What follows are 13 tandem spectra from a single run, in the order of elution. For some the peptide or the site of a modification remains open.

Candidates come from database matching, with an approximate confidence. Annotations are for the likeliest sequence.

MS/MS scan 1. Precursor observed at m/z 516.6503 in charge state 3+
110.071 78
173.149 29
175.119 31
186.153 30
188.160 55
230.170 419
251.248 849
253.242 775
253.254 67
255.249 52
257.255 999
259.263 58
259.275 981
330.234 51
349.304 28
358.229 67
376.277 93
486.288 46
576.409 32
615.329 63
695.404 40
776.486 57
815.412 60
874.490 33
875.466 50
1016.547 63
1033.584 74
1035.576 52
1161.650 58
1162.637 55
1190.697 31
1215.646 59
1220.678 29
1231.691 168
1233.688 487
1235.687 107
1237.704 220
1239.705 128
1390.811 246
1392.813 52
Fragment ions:
376.277  y_1
358.229  b_1
486.288  b_2
615.329  b_3
815.412  b_5
330.234  a_1
230.170  whole tag
Leading candidate: [+229.1629]-QQEAEK[+229.1629]K[+229.1629] (0.70)

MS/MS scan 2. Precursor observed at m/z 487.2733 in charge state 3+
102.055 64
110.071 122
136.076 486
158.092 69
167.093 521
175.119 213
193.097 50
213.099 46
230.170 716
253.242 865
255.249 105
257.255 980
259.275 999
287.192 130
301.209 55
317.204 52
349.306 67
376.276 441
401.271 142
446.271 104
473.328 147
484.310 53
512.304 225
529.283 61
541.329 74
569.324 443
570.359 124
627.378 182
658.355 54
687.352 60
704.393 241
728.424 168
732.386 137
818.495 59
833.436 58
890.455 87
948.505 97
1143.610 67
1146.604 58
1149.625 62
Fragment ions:
376.276  y_1
570.359  y_2
627.378  y_3
728.424  y_4
948.505  y_6
287.192  b_1
512.304  b_3
569.324  b_4
732.386  b_5
833.436  b_6
890.455  b_7
484.310  a_3
541.329  a_4
704.393  a_5
110.071  imm H
136.076  imm Y
230.170  whole tag
Leading candidate: [+229.1629]-GPQGYTGH[+57.0215]K[+229.1629] (0.90)
Elemental formula: C59[13C]8H104N16[15N]2O18 | Mass error: -0.3 ppm | Bond coverage: 7 of 8

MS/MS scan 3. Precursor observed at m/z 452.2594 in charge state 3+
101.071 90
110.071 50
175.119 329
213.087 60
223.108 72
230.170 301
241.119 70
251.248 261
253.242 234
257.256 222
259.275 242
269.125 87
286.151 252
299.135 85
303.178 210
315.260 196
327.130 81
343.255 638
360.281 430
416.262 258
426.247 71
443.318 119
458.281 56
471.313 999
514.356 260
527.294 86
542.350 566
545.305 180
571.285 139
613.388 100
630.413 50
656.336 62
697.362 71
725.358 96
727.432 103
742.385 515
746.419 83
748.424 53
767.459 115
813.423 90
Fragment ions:
175.119  y_1
303.178  y_2
416.262  y_3
545.305  y_4
742.385  y_6
813.423  y_7
343.255  b_1
471.313  b_2
542.350  b_3
613.388  b_4
727.432  b_5
286.151  y_2-NH3
527.294  y_4-H2O
725.358  y_6-NH3
315.260  a_1
443.318  a_2
514.356  a_3
213.087  internal-T[-18.0106]E
269.125  internal-ANT[-18.0106]
327.130  internal-NT[-18.0106]E
101.071  imm Q
230.170  whole tag
Leading candidate: [+229.1629]-LQAANT[-18.0106]ELQR (0.90)
Elemental formula: C55[13C]4H100N17[15N]O18 | Mass error: -0.3 ppm | Bond coverage: 9 of 9

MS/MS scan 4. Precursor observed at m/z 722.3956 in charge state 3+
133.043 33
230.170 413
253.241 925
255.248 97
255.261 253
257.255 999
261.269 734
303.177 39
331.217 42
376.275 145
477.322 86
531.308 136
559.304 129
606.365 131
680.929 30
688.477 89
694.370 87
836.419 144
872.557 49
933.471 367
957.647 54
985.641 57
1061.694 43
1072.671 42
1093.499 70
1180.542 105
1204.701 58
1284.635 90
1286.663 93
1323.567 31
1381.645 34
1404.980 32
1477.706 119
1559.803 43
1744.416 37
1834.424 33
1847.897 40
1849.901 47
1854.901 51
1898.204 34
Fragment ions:
376.275  y_1
477.322  y_2
606.365  y_3
836.419  y_5
933.471  y_6
1093.499  y_7
1180.542  y_8
1477.706  y_11
331.217  b_1
688.477  b_2
872.557  b_4
985.641  b_5
1072.671  b_6
1559.803  b_10
957.647  a_5
133.043  imm C(cam)
230.170  whole tag
Leading candidate: [+229.1629]-TK[+229.1629]PSISC[+57.0215]PDDQ[+0.9840]TK[+229.1629] (0.99)
Elemental formula: C84[13C]12H160N19[15N]3O31S | Mass error: -0.2 ppm | Bond coverage: 10 of 12

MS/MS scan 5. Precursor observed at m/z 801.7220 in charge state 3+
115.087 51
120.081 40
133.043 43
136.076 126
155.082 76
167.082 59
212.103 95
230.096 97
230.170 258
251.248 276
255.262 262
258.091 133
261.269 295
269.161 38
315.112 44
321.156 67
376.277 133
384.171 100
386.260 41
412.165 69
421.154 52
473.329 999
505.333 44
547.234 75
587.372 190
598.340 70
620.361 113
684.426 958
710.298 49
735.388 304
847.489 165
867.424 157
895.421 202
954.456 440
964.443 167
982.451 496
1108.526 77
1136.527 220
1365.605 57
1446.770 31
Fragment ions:
376.277  y_1
473.329  y_2
587.372  y_3
684.426  y_4
847.489  y_5
505.333  b_2
620.361  b_3
735.388  b_4
895.421  b_5
982.451  b_6
1136.527  b_8
964.443  b_6-H2O
867.424  a_5
954.456  a_6
1108.526  a_8
155.082  internal-PG
212.103  internal-PN
230.096  internal-PC[+57.0215]-CO
258.091  internal-PC[+57.0215]
315.112  internal-GPC[+57.0215]
412.165  internal-PGPC[+57.0215]
421.154  internal-PC[+57.0215]Y
120.081  imm F
133.043  imm C(cam)
136.076  imm Y
230.170  whole tag
Leading candidate: FK[+229.1629]DDC[+57.0215]SPGPC[+57.0215]YYPNPK[+229.1629] (0.99)
Elemental formula: C102[13C]8H161N23[15N]2O31S2 | Mass error: +0.0 ppm | Bond coverage: 11 of 15

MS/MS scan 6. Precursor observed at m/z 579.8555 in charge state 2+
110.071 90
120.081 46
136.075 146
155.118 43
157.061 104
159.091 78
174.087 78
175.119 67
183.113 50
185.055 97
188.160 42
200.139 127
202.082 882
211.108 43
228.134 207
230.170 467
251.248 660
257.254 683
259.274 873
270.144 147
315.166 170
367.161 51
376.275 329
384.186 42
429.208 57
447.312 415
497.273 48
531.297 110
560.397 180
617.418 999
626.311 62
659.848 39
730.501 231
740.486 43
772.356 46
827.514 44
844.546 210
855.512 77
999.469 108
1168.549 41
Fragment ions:
376.275  y_1
447.312  y_2
560.397  y_3
617.418  y_4
730.501  y_5
844.546  y_6
202.082  b_2
315.166  b_3
429.208  b_4
827.514  y_6-NH3
185.055  b_2-NH3
174.087  a_2
200.139  internal-NI-CO
228.134  internal-NI
230.170  whole tag
Leading candidate: SNINIGLAK[+229.1629] (0.99)
Elemental formula: C48[13C]4H92N13[15N]O15 | Mass error: -0.6 ppm | Bond coverage: 7 of 8

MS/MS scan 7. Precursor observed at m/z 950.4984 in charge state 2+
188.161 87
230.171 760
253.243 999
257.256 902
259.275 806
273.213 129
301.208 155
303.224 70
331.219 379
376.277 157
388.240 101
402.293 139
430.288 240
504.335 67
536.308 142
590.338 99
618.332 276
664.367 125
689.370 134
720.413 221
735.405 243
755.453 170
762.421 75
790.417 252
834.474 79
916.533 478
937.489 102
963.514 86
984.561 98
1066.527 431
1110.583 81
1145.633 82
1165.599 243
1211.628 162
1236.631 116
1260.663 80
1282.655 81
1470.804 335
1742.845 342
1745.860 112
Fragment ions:
376.277  y_1
536.308  y_2
664.367  y_3
735.405  y_4
834.474  y_5
963.514  y_6
1110.583  y_7
1211.628  y_8
301.208  b_1
388.240  b_2
618.332  b_4
689.370  b_5
790.417  b_6
937.489  b_7
1066.527  b_8
1165.599  b_9
1236.631  b_10
273.213  a_1
590.338  a_4
762.421  a_6
230.171  whole tag
Leading candidate: [+229.1629]-ASTEATFEVAQC[+57.0215]K[+229.1629] (0.99)
Elemental formula: C76[13C]8H136N18[15N]2O27S | Mass error: +0.5 ppm | Bond coverage: 11 of 12

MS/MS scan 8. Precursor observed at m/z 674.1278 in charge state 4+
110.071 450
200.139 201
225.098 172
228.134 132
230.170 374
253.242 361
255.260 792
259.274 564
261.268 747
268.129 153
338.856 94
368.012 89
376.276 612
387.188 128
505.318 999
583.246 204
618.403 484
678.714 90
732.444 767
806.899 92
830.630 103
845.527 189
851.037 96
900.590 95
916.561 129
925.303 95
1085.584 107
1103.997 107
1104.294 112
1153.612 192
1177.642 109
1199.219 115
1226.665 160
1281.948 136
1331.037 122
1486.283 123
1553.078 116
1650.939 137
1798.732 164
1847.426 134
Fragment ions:
376.276  y_1
505.318  y_2
618.403  y_3
732.444  y_4
845.527  y_5
916.561  y_6
225.098  b_2
583.246  b_5
1153.612  b_8
200.139  internal-IN-CO
228.134  internal-IN
110.071  imm H
230.170  whole tag
Leading candidate: HSQTEVK[+229.1629]NPLPSTEAINLEK[+229.1629] (0.90)
Elemental formula: C112[13C]8H199N29[15N]2O38 | Mass error: +0.7 ppm | Bond coverage: 9 of 19

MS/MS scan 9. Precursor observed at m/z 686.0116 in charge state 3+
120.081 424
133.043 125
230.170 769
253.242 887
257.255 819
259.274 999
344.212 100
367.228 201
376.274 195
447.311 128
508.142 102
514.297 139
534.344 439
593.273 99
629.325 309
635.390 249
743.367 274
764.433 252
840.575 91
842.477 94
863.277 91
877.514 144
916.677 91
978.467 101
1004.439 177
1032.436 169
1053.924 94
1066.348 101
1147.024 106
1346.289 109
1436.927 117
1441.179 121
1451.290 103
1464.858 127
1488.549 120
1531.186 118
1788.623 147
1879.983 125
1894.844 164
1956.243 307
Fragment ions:
376.274  y_1
447.311  y_2
534.344  y_3
635.390  y_4
764.433  y_5
877.514  y_6
367.228  b_1
514.297  b_2
629.325  b_3
743.367  b_4
1032.436  b_6
1004.439  a_6
120.081  imm F
133.043  imm C(cam)
230.170  whole tag
Leading candidate: [+229.1629]-HFN[+0.9840]NC[+57.0215]EFLETSAK[+229.1629] (0.95)
Elemental formula: C85[13C]8H140N20[15N]2O28S | Mass error: -0.4 ppm | Bond coverage: 11 of 12

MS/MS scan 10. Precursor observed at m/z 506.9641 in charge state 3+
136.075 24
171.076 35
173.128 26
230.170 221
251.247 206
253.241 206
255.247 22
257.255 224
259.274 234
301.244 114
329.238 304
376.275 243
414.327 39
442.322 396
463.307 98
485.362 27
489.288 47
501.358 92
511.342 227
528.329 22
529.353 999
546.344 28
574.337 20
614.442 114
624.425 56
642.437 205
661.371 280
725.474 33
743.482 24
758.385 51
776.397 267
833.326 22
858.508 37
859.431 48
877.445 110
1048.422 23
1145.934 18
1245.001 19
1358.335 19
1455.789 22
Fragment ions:
376.275  y_1
463.307  y_2
546.344  y_3
661.371  y_4
776.397  y_5
877.445  y_6
329.238  b_1
442.322  b_2
529.353  b_3
642.437  b_4
743.482  b_5
858.508  b_6
528.329  y_3-H2O
758.385  y_5-H2O
859.431  y_6-H2O
511.342  b_3-H2O
624.425  b_4-H2O
725.474  b_5-H2O
301.244  a_1
414.327  a_2
501.358  a_3
614.442  a_4
171.076  internal-T[-18.0106]S
230.170  whole tag
Leading candidate: [+229.1629]-VISLTDDT[-18.0106]SK[+229.1629] (0.85)
Elemental formula: C61[13C]8H117N13[15N]2O22 | Mass error: -0.1 ppm | Bond coverage: 9 of 9

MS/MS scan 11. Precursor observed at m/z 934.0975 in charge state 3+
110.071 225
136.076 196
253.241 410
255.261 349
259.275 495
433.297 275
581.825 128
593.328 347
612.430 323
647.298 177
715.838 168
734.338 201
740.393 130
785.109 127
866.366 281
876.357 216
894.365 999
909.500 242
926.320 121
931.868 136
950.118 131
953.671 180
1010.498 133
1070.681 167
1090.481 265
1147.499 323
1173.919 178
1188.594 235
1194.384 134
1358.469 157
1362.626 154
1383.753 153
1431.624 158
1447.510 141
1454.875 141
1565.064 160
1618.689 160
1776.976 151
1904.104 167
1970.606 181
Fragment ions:
433.297  y_2
593.328  y_3
740.393  y_4
1188.594  y_8
647.298  b_3
734.338  b_4
894.365  b_5
1090.481  b_7
1147.499  b_8
876.357  b_5-H2O
1431.624  b_11-H2O
866.366  a_5
136.076  imm Y
Leading candidate: [+229.1629]-QC[+57.0215]ESC[+57.0215]PVGSQSYYN[+0.9840]GLFC[+57.0215]GK[+229.1629] (0.90)
Elemental formula: C114[13C]8H184N28[15N]2O39S3 | Mass error: -0.1 ppm | Bond coverage: 9 of 19

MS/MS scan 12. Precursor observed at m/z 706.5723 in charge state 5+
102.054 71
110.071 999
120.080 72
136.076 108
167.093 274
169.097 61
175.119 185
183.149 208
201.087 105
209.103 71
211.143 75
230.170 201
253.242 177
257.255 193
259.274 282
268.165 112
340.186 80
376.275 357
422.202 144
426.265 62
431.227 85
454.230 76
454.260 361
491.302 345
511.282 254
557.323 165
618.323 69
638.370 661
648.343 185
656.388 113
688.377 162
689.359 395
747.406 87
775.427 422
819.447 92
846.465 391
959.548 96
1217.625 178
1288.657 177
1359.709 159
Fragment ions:
376.275  y_1
491.302  y_2
638.370  y_3
775.427  y_4
846.465  y_5
959.548  y_6
1217.625  y_8
1359.709  y_10
454.260  b_2
648.343  b_3
747.406  b_4
426.265  a_2
183.149  internal-PI-CO
201.087  internal-AE
209.103  internal-AH
211.143  internal-PI
340.186  internal-PIE
454.230  internal-PIEN
102.054  imm E
110.071  imm H
120.080  imm F
230.170  whole tag
Leading candidate: [+229.1629]-SHH[+57.0215]VAFSAELTHPIENIAAEEIAHFDK[+229.1629] (0.40); else [+229.1629]-SH[+57.0215]HVAFSAELTHPIENIAAEEIAHFDK[+229.1629] (0.35)

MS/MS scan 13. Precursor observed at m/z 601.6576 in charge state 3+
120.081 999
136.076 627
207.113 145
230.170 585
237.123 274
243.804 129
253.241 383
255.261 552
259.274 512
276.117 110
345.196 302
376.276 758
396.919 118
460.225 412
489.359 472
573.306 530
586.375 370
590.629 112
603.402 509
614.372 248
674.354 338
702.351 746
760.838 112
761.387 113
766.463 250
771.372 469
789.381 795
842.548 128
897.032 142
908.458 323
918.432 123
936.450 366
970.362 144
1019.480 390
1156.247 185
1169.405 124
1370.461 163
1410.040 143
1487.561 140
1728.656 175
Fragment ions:
376.276  y_1
489.359  y_2
603.402  y_3
766.463  y_4
345.196  b_1
460.225  b_2
573.306  b_3
702.351  b_4
789.381  b_5
936.450  b_6
586.375  y_3-NH3
771.372  b_5-H2O
918.432  b_6-H2O
1019.480  b_7-H2O
674.354  a_4
761.387  a_5
908.458  a_6
120.081  imm F
136.076  imm Y
230.170  whole tag
Leading candidate: [+229.1629]-N[+0.9840]DLESFTYNLK[+229.1629] (0.99)
Elemental formula: C76[13C]8H129N15[15N]2O26 | Mass error: +0.3 ppm | Bond coverage: 10 of 10

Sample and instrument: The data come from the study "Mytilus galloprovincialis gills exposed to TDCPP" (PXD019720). Source organism: Mytilus galloprovincialis. The sample: run type: fraction series; material: gills; mixed conditions: control, solvent control (acetone) and TDCPP 10 µg/L at 7 and 28 days; extract: high pH reversed-phase peptide fraction; fraction: fraction 4. The digest was prepared with trypsin. For these measurements the instrument was LTQ Orbitrap Elite.